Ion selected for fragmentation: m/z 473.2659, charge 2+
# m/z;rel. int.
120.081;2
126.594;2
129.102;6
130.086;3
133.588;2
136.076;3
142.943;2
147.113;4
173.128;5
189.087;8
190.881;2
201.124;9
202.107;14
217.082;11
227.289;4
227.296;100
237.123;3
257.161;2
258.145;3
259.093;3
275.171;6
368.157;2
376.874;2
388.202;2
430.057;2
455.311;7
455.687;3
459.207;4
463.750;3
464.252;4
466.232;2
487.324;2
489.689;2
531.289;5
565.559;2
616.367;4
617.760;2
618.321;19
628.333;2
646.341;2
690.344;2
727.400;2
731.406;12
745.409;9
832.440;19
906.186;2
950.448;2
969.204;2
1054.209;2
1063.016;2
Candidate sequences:
- ISEELVQK (almost certain)
Formula: C41H72N10O15; Calculated monoisotopic mass: 944.5179 Da; Error: -0.6 ppm; Share of listed intensity explained: 24%; Cleavages seen: 6 of 7; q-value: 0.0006; From protein: Reticulon-4 (RTN4, Q9NQC3); Position in protein: 1083-1090; Protein's organism: Homo sapiens; Precursor neutral mass: 944.517 Da; Residues the ladder does not order: L5-V6
Peaks accounted for: y(1) at 147.11 | y(2) at 275.17 | y(4) at 487.32 | y(5) at 616.37 | y(6) at 745.41 | y(7) at 832.44 | b(2) at 201.12 | b(4) at 459.21 | y(1)-H2O at 129.10 | y(1)-NH3 at 130.09 | y(2)-H2O at 257.16 | y(2)-NH3 at 258.15 | y(6)-H2O at 727.40 | a(2) at 173.13

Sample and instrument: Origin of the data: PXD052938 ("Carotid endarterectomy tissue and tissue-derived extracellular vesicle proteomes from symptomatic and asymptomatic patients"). The material is from Homo sapiens. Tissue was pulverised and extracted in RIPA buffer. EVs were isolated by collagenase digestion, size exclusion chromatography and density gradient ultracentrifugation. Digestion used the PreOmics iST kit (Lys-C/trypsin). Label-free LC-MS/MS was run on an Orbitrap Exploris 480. Peptides were generated by digestion with trypsin. Acquisition details: instrument Orbitrap Exploris 480, fragmentation HCD.